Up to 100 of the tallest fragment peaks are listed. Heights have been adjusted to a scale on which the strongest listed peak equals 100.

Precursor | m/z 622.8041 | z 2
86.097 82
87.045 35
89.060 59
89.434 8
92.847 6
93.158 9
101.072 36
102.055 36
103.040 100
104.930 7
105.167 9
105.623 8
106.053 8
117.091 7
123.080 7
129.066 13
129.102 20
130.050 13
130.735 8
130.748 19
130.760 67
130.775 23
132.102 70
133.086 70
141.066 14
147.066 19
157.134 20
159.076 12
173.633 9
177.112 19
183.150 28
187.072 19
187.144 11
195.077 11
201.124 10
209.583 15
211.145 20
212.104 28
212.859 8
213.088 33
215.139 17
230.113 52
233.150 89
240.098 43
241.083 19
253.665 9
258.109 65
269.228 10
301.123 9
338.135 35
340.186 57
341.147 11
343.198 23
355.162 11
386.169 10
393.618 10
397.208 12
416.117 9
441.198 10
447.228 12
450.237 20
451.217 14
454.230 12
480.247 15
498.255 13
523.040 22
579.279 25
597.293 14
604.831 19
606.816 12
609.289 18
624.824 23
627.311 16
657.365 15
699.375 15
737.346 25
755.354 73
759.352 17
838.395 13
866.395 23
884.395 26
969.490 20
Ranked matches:
- QEPLEGTEQTL, probability 99%
PTMs: none; Calculated mass: 1243.5932 Da; Error: +0.3 ppm; Explained intensity: 52%; Backbone bonds with an ion: 7 of 10; Source protein: Activator of basal transcription 1 (ABT1, Q9ULW3); Residues the ladder does not order: Q1-E2, L4-E5, G6-T7
Matched peaks:
86.10  imm. L/I
101.07  a1
102.06  imm. E
132.10  y1
141.07  internal GT-18
159.08  internal GT
183.15  internal PL-28
187.07  internal EG
211.15  internal PL
215.14  y2-18
230.11  a2
233.15  y2
240.10  b2-18
241.08  b2-17
258.11  b2
338.14  b3-17
340.19  internal EPL
343.20  y3-18
355.16  b3
397.21  internal PLEG
450.24  b4-18
451.22  b4-17
498.26  internal PLEGT
579.28  b5-18
597.29  b5
737.35  b7-18
755.35  b7
759.35  y7-18
866.40  b8-18
884.40  b8
969.49  y9-18

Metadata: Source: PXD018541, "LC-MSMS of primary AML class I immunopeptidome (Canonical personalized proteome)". This sample is of Homo sapiens origin. Data were acquired on peptides that had not been treated with a protease. Note that the instrument was Q Exactive HF.